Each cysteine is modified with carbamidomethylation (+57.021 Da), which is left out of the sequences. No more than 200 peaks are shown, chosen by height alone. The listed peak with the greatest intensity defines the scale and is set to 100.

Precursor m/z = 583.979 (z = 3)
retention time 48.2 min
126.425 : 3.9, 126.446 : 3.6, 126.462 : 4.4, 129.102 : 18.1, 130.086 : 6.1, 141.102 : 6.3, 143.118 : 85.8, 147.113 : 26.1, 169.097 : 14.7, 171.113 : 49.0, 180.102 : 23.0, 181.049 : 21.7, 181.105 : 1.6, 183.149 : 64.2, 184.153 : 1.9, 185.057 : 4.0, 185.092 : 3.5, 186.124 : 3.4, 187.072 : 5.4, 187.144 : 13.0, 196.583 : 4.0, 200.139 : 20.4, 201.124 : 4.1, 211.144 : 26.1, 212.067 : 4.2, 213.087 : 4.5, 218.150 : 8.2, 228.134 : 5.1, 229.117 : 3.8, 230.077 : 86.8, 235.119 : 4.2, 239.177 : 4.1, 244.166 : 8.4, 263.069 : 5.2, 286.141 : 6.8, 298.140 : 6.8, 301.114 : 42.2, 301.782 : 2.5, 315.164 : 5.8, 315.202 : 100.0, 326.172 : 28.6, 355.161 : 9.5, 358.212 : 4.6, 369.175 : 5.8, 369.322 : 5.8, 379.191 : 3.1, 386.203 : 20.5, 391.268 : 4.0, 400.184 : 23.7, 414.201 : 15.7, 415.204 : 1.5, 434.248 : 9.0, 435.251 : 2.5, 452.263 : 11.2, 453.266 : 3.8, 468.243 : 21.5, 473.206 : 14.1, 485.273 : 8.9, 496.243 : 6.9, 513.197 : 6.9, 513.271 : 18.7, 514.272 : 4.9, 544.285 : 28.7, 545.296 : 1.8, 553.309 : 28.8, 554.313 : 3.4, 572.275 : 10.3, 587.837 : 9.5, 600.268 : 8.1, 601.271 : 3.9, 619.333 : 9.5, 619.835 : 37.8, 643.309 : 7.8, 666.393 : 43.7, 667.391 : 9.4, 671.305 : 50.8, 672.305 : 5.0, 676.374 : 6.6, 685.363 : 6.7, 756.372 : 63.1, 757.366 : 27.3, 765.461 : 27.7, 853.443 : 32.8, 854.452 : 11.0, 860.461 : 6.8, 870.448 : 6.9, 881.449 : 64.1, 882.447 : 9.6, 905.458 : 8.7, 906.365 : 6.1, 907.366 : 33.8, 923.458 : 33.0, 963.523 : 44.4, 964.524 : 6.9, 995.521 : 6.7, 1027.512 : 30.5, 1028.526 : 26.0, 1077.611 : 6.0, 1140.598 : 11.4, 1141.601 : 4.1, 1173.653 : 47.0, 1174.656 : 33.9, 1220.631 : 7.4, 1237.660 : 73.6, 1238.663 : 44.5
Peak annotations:
147.113: y1 +K
218.150: y2 +A
315.202: y3 +P
452.263: y4 +H
553.309: y5 +T
666.393: y6 +I
765.461: y7 +V
1027.512: y9 +DM[Oxidation]
1140.598: y10 +I
1237.660: y11 +P
619.333: y11 2+
171.113: b2 +VA
286.141: b3 +D
400.184: b4 +N
513.271: b5 +I
129.102: y1-H2O
130.086: y1-NH3
200.139: y2-H2O
201.124: y2-NH3
434.248: y4-H2O
963.523: y9-CH4SO
1220.631: y11-NH3
496.243: b5-NH3
143.118: a2
485.273: a5
301.114: ADN internal
326.172: PID internal
414.201: ADNI internal
473.206: PIDM[Oxidation] internal
572.275: PIDM[Oxidation]V internal
685.363: PIDM[Oxidation]VI internal
415.204: ADNI internal M+1
435.251: y4-H2O M+1
453.266: y4 M+1
514.272: b5 M+1
554.313: y5 M+1
667.391: y6 M+1
964.524: y9-CH4SO M+1
1141.601: y10 M+1
1238.663: y11 M+1
Match: VADNIPIDM[Oxidation]VITHPAK
P(correct): 99%
PTMs: oxidation on M9
Calculated monoisotopic mass: 1748.9131 Da
Cleavages seen: 13 of 15
Source protein: Hsp70 protein (SMACR_08182, A0A8S8ZNT1)
Residues: 261-276
Organism: Sordaria macrospora
Residues whose order the peaks leave open: V1-A2, D8-M9
Likely co-fragmented peptide: ERAENAPIIPDWNPK (3+, m/z 583.97): y2 244.166, y4 544.285, b6 671.305, y6 756.372, b8 881.449

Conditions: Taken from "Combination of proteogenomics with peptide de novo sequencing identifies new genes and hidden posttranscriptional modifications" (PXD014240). Origin (species): Sordaria macrospora. Experimental condition: strain: R19027 (wild type); genotype: wild type; genome: PRJNA391581; material: mycelium; time: 7 days; medium: BMM liquid medium; method: trypsin digestion, pH 8. Digestion: trypsin.